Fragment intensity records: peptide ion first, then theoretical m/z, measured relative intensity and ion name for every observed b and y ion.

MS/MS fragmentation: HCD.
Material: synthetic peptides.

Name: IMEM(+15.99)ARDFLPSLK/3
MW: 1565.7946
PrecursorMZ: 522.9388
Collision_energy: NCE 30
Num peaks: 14
147.113 110 y1+
245.132 30 b2+
260.197 50 y2+
347.229 20 y3+
444.282 230 y4+
505.725 10 b8++
523.803 30 y9++
597.321 50 y10++
661.842 450 y11++
704.434 20 y6+
727.363 999 y12++
1010.443 140 b8+
1123.527 20 b9+
1307.612 30 b11+

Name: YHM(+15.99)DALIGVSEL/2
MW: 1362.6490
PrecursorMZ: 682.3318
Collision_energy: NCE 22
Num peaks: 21
132.102 50 y1+
261.145 170 y2+
301.130 20 b2+
348.177 759 y3+
430.702 30 b7++
447.245 70 y4+
448.165 10 b3+
459.213 210 b8++
504.266 440 y5+
508.747 490 b9++
552.263 200 b10++
563.192 20 b4+
616.784 260 b11++
634.229 100 b5+
730.435 40 y7+
747.313 420 b6+
860.397 949 b7+
917.419 400 b8+
1016.487 999 b9+
1103.519 230 b10+
1232.562 80 b11+

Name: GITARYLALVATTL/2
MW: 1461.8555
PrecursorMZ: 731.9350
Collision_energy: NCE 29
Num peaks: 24
132.102 30 y1+
171.113 50 b2+
233.150 629 y2+
272.160 110 b3+
334.197 160 y3+
343.198 20 b4+
388.227 10 b7++
405.234 80 y4+
423.745 110 b8++
480.287 410 b9++
499.299 30 b5+
504.303 60 y5+
529.821 410 b10++
565.340 140 b11++
615.864 80 b12++
617.387 10 y6+
662.362 30 b6+
775.446 180 b7+
846.483 390 b8+
959.567 999 b9+
1058.636 869 b10+
1129.673 639 b11+
1230.720 280 b12+
1331.768 10 b13+

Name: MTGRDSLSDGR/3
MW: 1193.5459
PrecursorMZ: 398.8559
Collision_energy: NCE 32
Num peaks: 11
175.119 270 y1+
232.140 999 y2+
233.095 40 b2+
347.167 110 y3+
434.199 330 y4+
481.736 420 y9++
532.260 989 y10++
547.283 80 y5+
634.315 140 y6+
648.277 50 b6+
749.342 90 y7+

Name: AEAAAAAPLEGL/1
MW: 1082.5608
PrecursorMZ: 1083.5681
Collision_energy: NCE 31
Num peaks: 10
201.087 30 b2+
272.124 140 b3+
318.166 120 y3+
343.161 160 b4+
414.198 240 b5+
431.250 50 y4+
485.235 529 b6+
528.303 999 y5+
556.273 150 b7+
599.340 190 y6+

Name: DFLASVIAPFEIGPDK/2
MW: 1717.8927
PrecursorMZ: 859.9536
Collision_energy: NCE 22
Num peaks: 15
263.103 140 b2+
376.187 280 b3+
416.214 120 y4+
447.224 210 b4+
534.256 50 b5+
633.324 210 b6+
728.906 30 y14++
746.408 180 b7+
817.445 140 b8+
902.462 589 y8+
973.499 799 y9+
1086.583 999 y10+
1185.651 210 y11+
1272.683 350 y12+
1343.721 210 y13+

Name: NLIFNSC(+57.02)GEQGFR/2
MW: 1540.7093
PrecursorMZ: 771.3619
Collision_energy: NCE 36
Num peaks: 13
175.119 150 y1+
228.134 739 b2+
322.187 30 y2+
341.218 400 b3+
379.209 120 y3+
507.267 200 y4+
636.310 40 y5+
693.331 210 y6+
853.362 190 y7+
940.394 350 y8+
1054.437 529 y9+
1201.505 999 y10+
1314.590 260 y11+

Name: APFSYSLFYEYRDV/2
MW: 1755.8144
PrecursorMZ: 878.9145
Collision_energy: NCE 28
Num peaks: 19
169.097 589 b2+
316.166 330 b3+
389.214 160 y3+
403.198 300 b4+
552.278 400 y4+
566.261 100 b5+
653.293 140 b6+
681.320 370 y5+
762.862 110 b12++
766.377 100 b7+
820.375 90 b13++
843.396 480 y13++
844.384 859 y6+
991.452 999 y7+
1104.536 470 y8+
1191.568 999 y9+
1354.631 440 y10+
1441.663 569 y11+
1588.732 280 y12+

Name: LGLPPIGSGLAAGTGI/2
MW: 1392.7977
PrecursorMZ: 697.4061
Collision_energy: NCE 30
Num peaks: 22
132.102 280 y1+
171.113 260 b2+
189.123 999 y2+
284.197 310 b3+
290.171 270 y3+
347.193 180 y4+
381.250 140 b4+
418.230 200 y5+
478.302 80 b5+
489.267 100 y6+
591.386 250 b6+
648.408 110 b7+
735.440 130 b8+
792.461 90 b9+
905.545 240 b10+
976.583 310 b11+
1013.563 70 y12+
1047.620 270 b12+
1104.641 230 b13+
1110.615 579 y13+
1205.689 120 b14+
1262.710 80 b15+

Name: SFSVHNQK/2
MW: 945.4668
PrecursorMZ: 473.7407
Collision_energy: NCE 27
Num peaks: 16
147.113 130 y1+
235.108 290 b2+
263.640 20 y4++
275.171 50 y2+
313.174 20 y5++
322.140 110 b3+
356.690 290 y6++
389.214 160 y3+
430.225 210 y7++
526.273 360 y4+
558.267 20 b5+
625.342 180 y5+
672.310 20 b6+
712.374 999 y6+
800.369 70 b7+
859.442 20 y7+

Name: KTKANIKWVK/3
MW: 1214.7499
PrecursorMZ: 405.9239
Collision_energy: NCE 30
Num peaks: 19
147.113 749 y1+
230.150 250 b2+
246.181 194 y2+
272.166 28 b5++
392.756 28 b7++
394.245 166 y6++
429.763 55 y7++
432.261 416 y3+
485.795 166 b8++
493.811 388 y8++
535.329 139 b9++
543.325 55 b5+
544.335 999 y9++
560.355 277 y4+
656.409 166 b6+
673.440 83 y5+
784.504 55 b7+
787.482 166 y6+
858.520 472 y7+

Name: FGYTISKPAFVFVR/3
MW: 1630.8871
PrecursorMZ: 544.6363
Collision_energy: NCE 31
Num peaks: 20
175.119 70 y1+
205.097 220 b2+
274.187 30 y2+
368.160 60 b3+
418.245 190 y7++
421.256 160 y3+
469.208 30 b4+
482.292 110 y8++
520.324 110 y4+
525.808 100 y9++
582.350 140 y10++
632.874 280 y11++
667.393 120 y5+
714.406 110 y12++
738.430 90 y6+
742.917 280 y13++
835.482 999 y7+
963.577 60 y8+
1050.609 190 y9+
1163.693 30 y10+